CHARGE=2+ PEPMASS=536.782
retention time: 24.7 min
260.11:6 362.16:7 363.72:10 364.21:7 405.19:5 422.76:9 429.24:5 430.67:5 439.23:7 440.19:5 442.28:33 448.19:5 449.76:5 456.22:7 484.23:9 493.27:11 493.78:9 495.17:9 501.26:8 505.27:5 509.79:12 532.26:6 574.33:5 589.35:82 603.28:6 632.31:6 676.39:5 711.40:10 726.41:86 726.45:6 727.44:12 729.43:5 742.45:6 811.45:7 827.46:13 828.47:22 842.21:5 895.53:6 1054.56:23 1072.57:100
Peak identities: 442.28 = y4, 589.35 = y5, 726.41 = y6, 827.46 = y7, 449.76 = y8++, 493.27 = y9++, 1072.57 = p
Interpretation: SSATHFGLPR
Reliability: confident, 99%
Formula: C47H73N15O14
Calculated monoisotopic mass: 1071.5461 Da
Matched intensity: 56%
Cleavages seen: 6 of 9
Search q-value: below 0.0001

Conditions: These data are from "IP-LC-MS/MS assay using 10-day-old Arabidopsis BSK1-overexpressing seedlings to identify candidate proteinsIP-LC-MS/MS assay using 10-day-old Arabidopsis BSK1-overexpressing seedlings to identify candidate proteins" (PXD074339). The sample originates from Arabidopsis thaliana. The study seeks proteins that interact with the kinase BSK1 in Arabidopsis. Proteolysis was carried out with trypsin. Tandem mass spectra were obtained on timsTOF Pro by means of CID fragmentation.